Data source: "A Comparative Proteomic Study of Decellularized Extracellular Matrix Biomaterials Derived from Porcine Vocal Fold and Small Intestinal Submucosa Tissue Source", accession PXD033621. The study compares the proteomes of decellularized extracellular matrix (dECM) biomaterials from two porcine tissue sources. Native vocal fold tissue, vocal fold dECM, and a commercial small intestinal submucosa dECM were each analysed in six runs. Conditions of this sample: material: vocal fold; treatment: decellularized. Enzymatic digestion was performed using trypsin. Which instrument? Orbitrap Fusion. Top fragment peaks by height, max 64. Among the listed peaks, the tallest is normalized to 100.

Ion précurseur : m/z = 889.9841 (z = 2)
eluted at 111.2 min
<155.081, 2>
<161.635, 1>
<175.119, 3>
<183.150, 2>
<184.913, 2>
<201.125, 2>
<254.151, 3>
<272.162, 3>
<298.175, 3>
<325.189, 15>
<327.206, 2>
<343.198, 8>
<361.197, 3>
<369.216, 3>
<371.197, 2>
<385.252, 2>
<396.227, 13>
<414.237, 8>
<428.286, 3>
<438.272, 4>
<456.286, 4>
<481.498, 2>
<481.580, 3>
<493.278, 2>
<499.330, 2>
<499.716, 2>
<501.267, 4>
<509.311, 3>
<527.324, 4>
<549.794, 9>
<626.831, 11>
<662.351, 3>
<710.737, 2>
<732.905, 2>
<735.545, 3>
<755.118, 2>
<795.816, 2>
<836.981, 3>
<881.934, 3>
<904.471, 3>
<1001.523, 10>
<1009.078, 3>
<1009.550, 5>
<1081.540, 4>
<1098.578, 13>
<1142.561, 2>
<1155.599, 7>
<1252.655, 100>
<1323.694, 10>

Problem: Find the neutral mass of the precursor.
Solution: Mass (neutral) 1777.954 Da, computed as (m/z − 1.00728) × 2.

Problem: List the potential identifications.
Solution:
#1 AAISLAPGPPPFGLEWR	almost certain

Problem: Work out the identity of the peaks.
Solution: 175.119 [y1] | 361.197 [y2] | 904.471 [y7] | 1001.523 [y8] | 501.267 [y8++] | 1098.578 [y9] | 549.794 [y9++] | 1155.599 [y10] | 1252.655 [y11] | 626.831 [y11++] | 1323.694 [y12] | 662.351 [y12++] | 343.198 [b4] | 456.286 [b5] | 527.324 [b6] | 1081.540 [y9-NH3] | 325.189 [b4-H2O] | 438.272 [b5-H2O] | 509.311 [b6-H2O] | 428.286 [a5] | 499.330 [a6] | 155.081 [int PG] | 201.125 [int IS] | 254.151 [int AIS-H2O] | 272.162 [int AIS] | 369.216 [int SLAP]

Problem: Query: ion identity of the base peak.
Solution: At m/z 1252.655: y11, corresponding to the last 11 residues (PGPPPFGLEWR), charge 1+.

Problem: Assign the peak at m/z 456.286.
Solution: The m/z 456.286 peak is b5, meaning the first 5 residues (AAISL), charge 1+.

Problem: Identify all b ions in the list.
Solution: b4, b5 and b6.